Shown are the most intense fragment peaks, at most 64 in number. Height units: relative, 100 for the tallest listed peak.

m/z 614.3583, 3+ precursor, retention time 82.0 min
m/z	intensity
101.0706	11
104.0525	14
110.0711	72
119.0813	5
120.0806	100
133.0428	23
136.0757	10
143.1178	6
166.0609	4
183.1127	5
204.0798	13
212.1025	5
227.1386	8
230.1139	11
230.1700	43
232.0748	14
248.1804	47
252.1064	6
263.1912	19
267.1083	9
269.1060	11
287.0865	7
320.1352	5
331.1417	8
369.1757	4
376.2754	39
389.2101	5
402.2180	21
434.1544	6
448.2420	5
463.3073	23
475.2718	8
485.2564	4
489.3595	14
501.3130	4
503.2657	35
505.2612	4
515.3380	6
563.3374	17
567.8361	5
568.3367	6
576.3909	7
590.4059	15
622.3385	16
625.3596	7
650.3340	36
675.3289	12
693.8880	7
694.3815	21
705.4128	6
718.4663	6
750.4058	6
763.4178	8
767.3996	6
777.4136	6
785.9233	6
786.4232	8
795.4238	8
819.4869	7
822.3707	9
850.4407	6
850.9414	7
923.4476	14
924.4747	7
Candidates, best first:
  [TMT6plex]-YGIMTQVTQTLK[TMT6plex] (confidence 0.99)
Calculated mass: 1840.0534 Da | Bond coverage: 7 of 11 | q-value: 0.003 | Measured neutral mass: 1840.053 Da
Ion assignments: y1 (376.2754); y2 (489.3595); y3 (590.4059); y4 (718.4663); b3 (563.3374); b4 (694.3815); b5 (795.4238); b5-H2O (777.4136); imm. Q (101.0706); imm. M (104.0525); imm. Y (136.0757); cleaved tag (230.1700)

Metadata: The sample comes from Canis lupus. Serum proteins reduced, alkylated, acetone precipitated, trypsin digested, TMT six-plex labeled, combined with internal standard pool; nanoLC C18 120 min gradient, Q Exactive Plus DDA Top8. The sample: material: serum. For digestion, trypsin was used.